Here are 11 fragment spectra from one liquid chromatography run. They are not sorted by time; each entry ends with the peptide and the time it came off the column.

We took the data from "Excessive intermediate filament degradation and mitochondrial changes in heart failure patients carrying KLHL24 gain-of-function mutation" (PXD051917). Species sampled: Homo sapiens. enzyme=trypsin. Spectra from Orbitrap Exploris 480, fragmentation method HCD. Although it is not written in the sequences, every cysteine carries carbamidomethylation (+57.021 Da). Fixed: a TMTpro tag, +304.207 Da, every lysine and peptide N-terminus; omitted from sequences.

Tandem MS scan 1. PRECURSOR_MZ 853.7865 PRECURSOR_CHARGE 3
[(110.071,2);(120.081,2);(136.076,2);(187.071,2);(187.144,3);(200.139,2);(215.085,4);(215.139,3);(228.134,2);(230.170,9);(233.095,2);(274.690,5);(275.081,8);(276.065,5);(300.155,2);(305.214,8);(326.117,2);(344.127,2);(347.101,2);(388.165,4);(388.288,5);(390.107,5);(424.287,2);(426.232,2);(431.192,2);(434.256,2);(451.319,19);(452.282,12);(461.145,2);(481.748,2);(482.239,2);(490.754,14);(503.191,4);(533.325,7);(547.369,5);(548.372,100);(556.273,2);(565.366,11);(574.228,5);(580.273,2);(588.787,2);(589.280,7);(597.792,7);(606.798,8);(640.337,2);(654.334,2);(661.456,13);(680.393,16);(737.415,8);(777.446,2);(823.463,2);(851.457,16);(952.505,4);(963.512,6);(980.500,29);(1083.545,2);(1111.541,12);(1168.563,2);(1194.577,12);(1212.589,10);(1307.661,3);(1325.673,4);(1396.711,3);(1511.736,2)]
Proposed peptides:
1) FLDGNEMTLADCNLLPK (very strong, 99%)
Peak assignments:
y2: 548.372
b6: 980.500
y1: 451.319
b5: 851.457
b3: 680.393
y3: 661.456
b8-18: 1194.577
b1: 452.282
b7: 1111.541
b2: 565.366
b8: 1212.589
internal-CN: 275.081
b4: 737.415
intact tag: 305.214
internal-DC: 276.065
internal-DCN: 390.107
y2(2+): 274.690
internal-DCNL: 503.191
internal-MT-18: 215.085
internal-CNL: 388.165
b9: 1325.673
a6: 952.505
internal-TL-28: 187.144
internal-TL: 215.139
b9-18: 1307.661
b10: 1396.711
internal-NL: 228.134
internal-MT: 233.095
Imm-F: 120.081
internal-LAD: 300.155
internal-ADC: 347.101
a1: 424.287
b11: 1511.736
internal-NL-28: 200.139
internal-AD: 187.071
a7: 1083.545
internal-ADCN: 461.145
a5: 823.463
tR = 124.8 min

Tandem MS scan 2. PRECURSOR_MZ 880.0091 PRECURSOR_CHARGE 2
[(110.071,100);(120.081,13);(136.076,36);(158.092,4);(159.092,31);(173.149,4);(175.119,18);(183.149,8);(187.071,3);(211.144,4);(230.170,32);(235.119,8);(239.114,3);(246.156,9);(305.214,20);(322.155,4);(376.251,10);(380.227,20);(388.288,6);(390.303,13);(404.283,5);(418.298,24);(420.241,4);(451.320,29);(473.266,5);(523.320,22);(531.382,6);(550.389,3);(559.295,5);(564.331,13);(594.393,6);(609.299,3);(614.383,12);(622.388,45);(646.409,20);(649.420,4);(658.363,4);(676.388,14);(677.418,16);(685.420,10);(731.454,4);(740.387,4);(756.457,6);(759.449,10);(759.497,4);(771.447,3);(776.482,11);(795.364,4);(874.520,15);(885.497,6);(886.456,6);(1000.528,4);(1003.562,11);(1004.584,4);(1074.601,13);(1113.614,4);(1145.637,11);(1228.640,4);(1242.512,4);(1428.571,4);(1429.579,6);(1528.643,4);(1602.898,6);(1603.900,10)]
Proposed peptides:
1) LLDLDEAAYK (very strong, 99%)
Peak assignments:
Imm-Y: 136.076
y1: 451.320
b1: 418.298
b3: 646.409
intact tag: 305.214
b5: 874.520
b7: 1074.601
a1: 390.303
y2: 614.383
b8: 1145.637
b6: 1003.562
y3: 685.420
y4: 756.457
b2: 531.382
y5: 885.497
y7: 1113.614
b4: 759.497
y8: 1228.640
y6: 1000.528
Likely interfering peptide: AFVHWYVGEGMEEGEFSEAR [z=3] - y1 175.119, y2 246.156, b2 523.320, y5 609.299, b3 622.388, b4 759.449, y7 795.364
tR = 110.2 min

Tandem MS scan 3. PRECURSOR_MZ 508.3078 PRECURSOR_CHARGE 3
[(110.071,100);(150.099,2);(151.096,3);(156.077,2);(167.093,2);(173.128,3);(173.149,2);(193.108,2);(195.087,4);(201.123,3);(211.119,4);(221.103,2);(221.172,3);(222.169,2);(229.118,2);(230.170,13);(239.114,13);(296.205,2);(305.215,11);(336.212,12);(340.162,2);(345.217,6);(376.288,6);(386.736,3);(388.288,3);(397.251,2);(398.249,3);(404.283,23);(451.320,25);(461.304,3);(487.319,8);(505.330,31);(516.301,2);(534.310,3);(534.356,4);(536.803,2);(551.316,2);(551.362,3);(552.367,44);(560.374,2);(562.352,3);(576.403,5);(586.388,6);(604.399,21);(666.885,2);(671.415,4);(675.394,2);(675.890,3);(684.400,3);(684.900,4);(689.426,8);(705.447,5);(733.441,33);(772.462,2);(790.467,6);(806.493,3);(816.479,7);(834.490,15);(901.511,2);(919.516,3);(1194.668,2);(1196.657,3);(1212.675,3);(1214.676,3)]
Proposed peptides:
1) VTVETHTK (very strong, 99%)
Peak assignments:
Imm-H: 110.071
y2: 552.367
b4: 733.441
b2: 505.330
y1: 451.320
b1: 404.283
b3: 604.399
b5: 834.490
internal-TH: 239.114
y3-18(2+): 336.212
intact tag: 305.215
y3: 689.426
b2-18: 487.319
b5-18: 816.479
y4: 790.467
a1: 376.288
y3(2+): 345.217
b3-18: 586.388
a4: 705.447
a3: 576.403
internal-TH-28: 211.119
y2-18: 534.356
y3-18: 671.415
internal-TV: 201.123
y5: 919.516
a5: 806.493
y4-18(2+): 386.736
internal-TV-28: 173.128
y4-18: 772.462
internal-THT: 340.162
internal-VE: 229.118
y5-18: 901.511
b7(2+): 536.803
y7-18(2+): 551.316
internal-TH-18: 221.103
tR = 60.5 min

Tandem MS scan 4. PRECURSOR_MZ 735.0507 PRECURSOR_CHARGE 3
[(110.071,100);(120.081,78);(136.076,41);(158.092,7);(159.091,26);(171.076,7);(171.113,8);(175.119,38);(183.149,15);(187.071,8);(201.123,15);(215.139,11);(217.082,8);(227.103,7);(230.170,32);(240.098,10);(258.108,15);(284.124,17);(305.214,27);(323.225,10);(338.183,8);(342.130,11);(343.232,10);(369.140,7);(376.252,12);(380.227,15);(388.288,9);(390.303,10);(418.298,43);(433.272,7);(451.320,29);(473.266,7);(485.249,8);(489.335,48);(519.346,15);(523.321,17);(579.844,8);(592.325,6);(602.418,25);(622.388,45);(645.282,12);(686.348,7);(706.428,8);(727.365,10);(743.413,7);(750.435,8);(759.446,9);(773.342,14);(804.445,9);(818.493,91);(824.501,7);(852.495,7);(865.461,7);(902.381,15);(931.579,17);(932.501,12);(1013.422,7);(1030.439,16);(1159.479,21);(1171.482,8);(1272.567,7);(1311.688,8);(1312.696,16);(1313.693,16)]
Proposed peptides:
1) LALTDILEQEQCFYR (very strong, 99%)
Peak assignments:
b5: 818.493
Imm-F: 120.081
b2: 489.335
b1: 418.298
Imm-Y: 136.076
y1: 175.119
intact tag: 305.214
b3: 602.418
y8: 1159.479
b6: 931.579
y7: 1030.439
internal-EQ: 258.108
y6: 902.381
y5: 773.342
y4: 645.282
internal-LT: 215.139
a1: 390.303
internal-EQ-18: 240.098
internal-TD: 217.082
y3: 485.249
y2: 338.183
y7-17: 1013.422
y1-17: 158.092
y9: 1272.567
tR = 130.1 min

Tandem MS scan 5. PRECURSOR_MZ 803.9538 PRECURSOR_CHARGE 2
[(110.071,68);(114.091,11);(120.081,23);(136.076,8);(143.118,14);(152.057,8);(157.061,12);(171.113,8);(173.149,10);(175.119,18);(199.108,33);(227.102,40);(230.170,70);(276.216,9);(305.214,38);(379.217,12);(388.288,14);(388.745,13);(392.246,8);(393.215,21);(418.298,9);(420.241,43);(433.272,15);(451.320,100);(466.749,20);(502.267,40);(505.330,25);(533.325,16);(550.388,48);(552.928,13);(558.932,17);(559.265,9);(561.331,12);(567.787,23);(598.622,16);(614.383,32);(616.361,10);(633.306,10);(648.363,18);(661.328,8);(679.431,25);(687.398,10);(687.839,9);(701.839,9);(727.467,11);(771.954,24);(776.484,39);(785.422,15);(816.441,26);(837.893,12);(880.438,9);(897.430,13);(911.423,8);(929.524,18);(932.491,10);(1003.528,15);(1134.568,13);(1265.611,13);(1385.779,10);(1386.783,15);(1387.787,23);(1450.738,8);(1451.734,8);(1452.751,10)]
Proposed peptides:
1) DIM[Oxidation]AEIYK (very strong, 99%)
Peak assignments:
y1: 451.320
b1: 420.241
intact tag: 305.214
y2: 614.383
b5-64: 816.441
a2: 505.330
precursor-64(2+): 771.954
b6-64: 929.524
b2: 533.325
y3: 727.467
b3-64: 616.361
b4-64: 687.398
b5: 880.438
Imm-Y: 136.076
a1: 392.246
tR = 88.9 min

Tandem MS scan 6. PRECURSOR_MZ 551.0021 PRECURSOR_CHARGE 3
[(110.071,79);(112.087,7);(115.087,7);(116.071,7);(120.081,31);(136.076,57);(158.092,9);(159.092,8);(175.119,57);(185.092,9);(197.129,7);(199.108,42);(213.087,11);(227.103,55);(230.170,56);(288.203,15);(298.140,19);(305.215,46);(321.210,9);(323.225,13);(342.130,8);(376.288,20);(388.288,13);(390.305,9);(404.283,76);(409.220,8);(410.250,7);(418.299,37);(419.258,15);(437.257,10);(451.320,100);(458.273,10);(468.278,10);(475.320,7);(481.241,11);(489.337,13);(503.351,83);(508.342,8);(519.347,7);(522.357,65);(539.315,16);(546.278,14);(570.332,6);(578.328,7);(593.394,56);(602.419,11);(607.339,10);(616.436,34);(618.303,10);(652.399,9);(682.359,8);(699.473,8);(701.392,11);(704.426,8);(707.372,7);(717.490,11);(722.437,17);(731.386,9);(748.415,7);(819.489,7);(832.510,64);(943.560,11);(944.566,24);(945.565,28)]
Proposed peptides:
1) VVLTDPEAAK (very strong, 99%)
Peak assignments:
y1: 451.320
b2: 503.351
b1: 404.283
y2: 522.357
b5: 832.510
y3: 593.394
intact tag: 305.215
b3: 616.436
a1: 376.288
internal-PEA: 298.140
y4: 722.437
b4: 717.490
y4-18: 704.426
internal-DPE: 342.130
b4-18: 699.473
y5(2+): 410.250
y5: 819.489
tR = 90.1 min

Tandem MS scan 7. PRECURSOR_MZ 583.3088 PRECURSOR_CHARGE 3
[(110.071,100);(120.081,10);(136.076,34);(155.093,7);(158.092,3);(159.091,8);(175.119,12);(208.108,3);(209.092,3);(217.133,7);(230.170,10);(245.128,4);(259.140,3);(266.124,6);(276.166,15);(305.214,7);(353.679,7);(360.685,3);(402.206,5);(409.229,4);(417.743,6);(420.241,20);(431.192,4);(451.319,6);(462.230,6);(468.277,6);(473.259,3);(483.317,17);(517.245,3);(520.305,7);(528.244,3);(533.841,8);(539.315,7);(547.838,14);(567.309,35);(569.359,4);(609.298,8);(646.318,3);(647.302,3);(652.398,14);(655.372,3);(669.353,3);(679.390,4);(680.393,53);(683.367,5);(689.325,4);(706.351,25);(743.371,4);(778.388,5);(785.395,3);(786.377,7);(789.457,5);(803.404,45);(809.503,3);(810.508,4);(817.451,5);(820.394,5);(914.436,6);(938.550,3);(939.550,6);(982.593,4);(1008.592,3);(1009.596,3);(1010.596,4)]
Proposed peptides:
1) DFLHQPPFGETR (very strong, 99%)
Peak assignments:
Imm-H: 110.071
b3: 680.393
y7: 803.404
b2: 567.309
y6: 706.351
b1: 420.241
y2: 276.166
a3: 652.398
y1: 175.119
Imm-F: 120.081
y5: 609.298
intact tag: 305.214
internal-PF-28: 217.133
y7-17: 786.377
y6(2+): 353.679
a2: 539.315
y8-17: 914.436
internal-HQ: 266.124
y4: 462.230
b4: 817.451
a4: 789.457
y7(2+): 402.206
b4(2+): 409.229
internal-PFGE: 431.192
internal-PF: 245.128
y6-17: 689.325
y7-18: 785.395
y2-17: 259.140
y1-17: 158.092
internal-PPFGE: 528.244
b5(2+): 473.259
tR = 90.6 min

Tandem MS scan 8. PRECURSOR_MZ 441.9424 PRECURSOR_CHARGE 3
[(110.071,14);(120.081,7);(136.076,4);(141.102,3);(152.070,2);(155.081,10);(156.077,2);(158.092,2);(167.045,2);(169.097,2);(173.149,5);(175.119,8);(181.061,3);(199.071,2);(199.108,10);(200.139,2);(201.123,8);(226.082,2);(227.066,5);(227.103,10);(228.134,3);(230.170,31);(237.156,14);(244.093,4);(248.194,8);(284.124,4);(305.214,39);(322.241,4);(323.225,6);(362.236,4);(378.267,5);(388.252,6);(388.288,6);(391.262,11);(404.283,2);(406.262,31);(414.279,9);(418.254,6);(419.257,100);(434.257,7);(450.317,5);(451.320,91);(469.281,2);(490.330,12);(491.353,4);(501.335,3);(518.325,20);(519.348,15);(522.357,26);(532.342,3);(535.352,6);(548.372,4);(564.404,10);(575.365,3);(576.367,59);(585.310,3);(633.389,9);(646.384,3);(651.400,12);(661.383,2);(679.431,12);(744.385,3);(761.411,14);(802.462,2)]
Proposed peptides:
1) TLGPEAK (very strong, 98%)
Peak assignments:
y1: 451.320
b3: 576.367
intact tag: 305.214
b1: 406.262
y2: 522.357
b2: 519.348
y3: 651.400
y3-18: 633.389
a1: 378.267
a2: 491.353
a3: 548.372
internal-GPE: 284.124
b2-18: 501.335
b5: 802.462
tR = 69.8 min

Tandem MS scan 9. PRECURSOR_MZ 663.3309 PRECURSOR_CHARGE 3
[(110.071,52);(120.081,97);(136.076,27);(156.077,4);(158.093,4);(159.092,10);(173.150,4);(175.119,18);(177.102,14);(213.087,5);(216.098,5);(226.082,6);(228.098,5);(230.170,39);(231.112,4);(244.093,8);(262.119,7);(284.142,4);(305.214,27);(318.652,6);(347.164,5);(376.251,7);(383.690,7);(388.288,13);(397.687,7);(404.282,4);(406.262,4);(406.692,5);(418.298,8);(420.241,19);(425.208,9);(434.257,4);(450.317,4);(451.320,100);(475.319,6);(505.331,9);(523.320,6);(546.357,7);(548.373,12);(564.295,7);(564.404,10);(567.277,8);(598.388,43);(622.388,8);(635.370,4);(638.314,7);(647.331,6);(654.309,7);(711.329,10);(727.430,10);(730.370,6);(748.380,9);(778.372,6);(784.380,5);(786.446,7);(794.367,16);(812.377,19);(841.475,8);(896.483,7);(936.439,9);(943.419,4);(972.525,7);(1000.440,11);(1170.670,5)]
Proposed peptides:
1) DM[Oxidation]SGTMGFNEFK (very strong, 99%)
Peak assignments:
y1: 451.320
Imm-F: 120.081
y2: 598.388
intact tag: 305.214
b5: 812.377
b1: 420.241
b5-18: 794.367
b7: 1000.440
y3: 727.430
b4: 711.329
b7-64: 936.439
b5-64: 748.380
b2: 567.277
y4: 841.475
internal-NE: 244.093
b3: 654.309
internal-FN: 262.119
internal-NE-18: 226.082
b4-64: 647.331
a5: 784.380
internal-NE-28: 216.098
b6: 943.419
tR = 93.9 min

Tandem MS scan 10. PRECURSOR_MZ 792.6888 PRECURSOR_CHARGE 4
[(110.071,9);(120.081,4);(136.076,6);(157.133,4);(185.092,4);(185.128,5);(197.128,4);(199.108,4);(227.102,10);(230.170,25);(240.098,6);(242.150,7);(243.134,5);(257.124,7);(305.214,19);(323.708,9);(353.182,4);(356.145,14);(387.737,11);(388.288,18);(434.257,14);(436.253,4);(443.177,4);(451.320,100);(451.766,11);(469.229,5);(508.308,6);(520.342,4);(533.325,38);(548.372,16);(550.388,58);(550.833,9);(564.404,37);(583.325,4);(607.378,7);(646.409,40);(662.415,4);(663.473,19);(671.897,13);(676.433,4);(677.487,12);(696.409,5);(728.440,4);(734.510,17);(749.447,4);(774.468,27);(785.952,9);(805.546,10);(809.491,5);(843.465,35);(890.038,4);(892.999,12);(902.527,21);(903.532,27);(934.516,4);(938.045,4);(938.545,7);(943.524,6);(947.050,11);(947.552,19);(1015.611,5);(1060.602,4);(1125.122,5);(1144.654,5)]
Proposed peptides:
1) SEFKLELDDVTSNM[Oxidation]EQIIK (very strong, 98%)
Peak assignments:
y1: 451.320
y2: 564.404
b9(2+): 843.465
intact tag: 305.214
b6(2+): 671.897
b10(2+): 892.999
y3: 677.487
y4: 805.546
b4(2+): 550.833
b8(2+): 785.952
b5(2+): 607.378
b11(2+): 943.524
b7(2+): 728.440
Imm-F: 120.081
b11-18(2+): 934.516
Likely interfering peptide: EVLQQLETQKSPEELAALVK [z=4] - b2 533.325, y2 550.388, b3 646.409, y3 663.473, y4 734.510, b4 774.468, b5 902.527, b6 1015.611, b7 1144.654
tR = 122.1 min

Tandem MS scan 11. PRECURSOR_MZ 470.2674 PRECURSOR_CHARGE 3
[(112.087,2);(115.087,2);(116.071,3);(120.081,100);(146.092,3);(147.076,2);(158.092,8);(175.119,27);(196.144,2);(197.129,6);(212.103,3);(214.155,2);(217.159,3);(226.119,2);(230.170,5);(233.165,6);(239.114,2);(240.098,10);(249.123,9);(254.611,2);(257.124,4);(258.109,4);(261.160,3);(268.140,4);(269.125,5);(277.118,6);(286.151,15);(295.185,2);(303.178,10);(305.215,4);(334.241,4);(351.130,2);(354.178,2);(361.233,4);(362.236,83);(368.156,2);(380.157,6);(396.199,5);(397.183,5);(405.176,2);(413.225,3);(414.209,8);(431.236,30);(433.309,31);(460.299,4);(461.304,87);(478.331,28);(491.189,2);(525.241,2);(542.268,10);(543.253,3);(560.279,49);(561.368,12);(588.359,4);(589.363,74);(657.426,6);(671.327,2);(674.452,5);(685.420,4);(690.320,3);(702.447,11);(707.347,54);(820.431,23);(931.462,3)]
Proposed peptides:
1) GVQLFEQQR (very strong, 99%)
Peak assignments:
Imm-F: 120.081
b2: 461.304
b1: 362.236
b3: 589.363
y5: 707.347
y4: 560.279
a2: 433.309
y3: 431.236
y1: 175.119
y6: 820.431
y2-17: 286.151
a3: 561.368
b4: 702.447
internal-EQ-18: 240.098
y2: 303.178
y4-18: 542.268
internal-FE-28: 249.123
y1-17: 158.092
y3-17: 414.209
internal-FE: 277.118
internal-LF-28: 233.165
a4: 674.452
intact tag: 305.215
b4-17: 685.420
a1: 334.241
internal-QQ: 257.124
internal-EQ: 258.109
y5-17: 690.320
y3-18: 413.225
y4-17: 543.253
y7-17: 931.462
internal-LF: 261.160
Imm-R-17: 112.087
y5(2+): 354.178
internal-FEQ: 405.176
tR = 83.6 min